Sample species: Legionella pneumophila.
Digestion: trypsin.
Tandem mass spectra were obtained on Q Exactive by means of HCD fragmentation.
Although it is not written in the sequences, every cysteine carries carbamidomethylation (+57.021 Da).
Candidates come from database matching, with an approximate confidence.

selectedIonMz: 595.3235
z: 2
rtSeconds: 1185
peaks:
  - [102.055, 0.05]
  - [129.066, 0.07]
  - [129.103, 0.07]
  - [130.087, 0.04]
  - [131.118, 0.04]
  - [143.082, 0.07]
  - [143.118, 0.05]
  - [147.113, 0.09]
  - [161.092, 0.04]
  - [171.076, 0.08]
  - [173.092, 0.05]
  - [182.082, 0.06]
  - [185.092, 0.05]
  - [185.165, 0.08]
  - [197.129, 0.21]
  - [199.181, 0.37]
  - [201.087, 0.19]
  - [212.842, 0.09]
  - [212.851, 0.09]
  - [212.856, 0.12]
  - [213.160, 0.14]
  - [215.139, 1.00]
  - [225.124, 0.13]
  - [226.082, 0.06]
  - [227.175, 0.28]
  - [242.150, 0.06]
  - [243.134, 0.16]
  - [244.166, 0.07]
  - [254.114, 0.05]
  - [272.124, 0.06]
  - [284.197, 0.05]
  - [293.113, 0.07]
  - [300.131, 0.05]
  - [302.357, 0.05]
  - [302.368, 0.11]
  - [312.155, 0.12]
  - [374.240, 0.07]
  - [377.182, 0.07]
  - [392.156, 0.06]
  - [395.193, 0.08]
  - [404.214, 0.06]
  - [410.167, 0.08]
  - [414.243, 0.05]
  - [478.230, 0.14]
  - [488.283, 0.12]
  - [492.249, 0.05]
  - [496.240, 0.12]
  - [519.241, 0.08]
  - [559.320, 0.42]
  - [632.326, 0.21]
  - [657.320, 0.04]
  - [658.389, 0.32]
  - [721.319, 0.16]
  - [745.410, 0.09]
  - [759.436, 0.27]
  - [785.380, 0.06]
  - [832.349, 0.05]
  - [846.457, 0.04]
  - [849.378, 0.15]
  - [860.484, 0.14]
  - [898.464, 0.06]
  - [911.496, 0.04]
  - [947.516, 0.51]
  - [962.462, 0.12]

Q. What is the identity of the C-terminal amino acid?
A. K (lysine).

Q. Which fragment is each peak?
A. 147.113 is y1, 374.240 is y3, 488.283 is y4, 559.320 is y5, 658.389 is y6, 759.436 is y7, 860.484 is y8, 947.516 is y9, 243.134 is b2, 129.103 is y1-H2O, 130.087 is y1-NH3, 225.124 is b2-H2O, 312.155 is b3-H2O, 102.055 is a1, 215.139 is a2, 300.131 is internal-ANN

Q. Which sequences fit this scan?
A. {"EISTTVANNIK": "99%"}